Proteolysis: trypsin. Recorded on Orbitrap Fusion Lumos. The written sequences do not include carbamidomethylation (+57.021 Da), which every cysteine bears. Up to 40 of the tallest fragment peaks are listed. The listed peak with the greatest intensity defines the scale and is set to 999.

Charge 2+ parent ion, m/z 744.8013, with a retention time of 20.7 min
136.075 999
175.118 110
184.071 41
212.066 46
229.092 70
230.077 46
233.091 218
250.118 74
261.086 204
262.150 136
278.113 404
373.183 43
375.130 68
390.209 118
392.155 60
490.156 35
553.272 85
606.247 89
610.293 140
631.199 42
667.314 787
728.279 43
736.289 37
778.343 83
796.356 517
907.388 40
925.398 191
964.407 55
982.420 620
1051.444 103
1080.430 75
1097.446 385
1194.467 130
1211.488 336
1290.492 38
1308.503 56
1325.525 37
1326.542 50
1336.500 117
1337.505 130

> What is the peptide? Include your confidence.
YNNN[Deamidated]GEEGGYQSR
Probability: 99%

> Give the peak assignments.
136.075 imm(Y) | 667.314 y6 | 982.420 y9 | 796.356 y7 | 278.113 b2 | 1097.446 y10 | 1211.488 y11 | 261.086 b2-NH3 | 925.398 y8 | 610.293 y5 | 262.150 y2 | 1194.467 y11-NH3 | 390.209 y3 | 175.118 y1 | 606.247 y11²⁺ | 553.272 y4 | 778.343 y7-H2O | 250.118 a2 | 229.092 int NN | 375.130 b3-NH3 | 392.155 b3 | 1308.503 y12-NH3 | 964.407 y9-H2O | 230.077 int NN[Deamidated] | 373.183 y3-NH3 | 907.388 y8-H2O | 1325.525 y12 | 736.289 precursor-NH3²⁺ | 490.156 b4-NH3

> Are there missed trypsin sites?
Missed cleavages: none.

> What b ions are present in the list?
b2 and b3.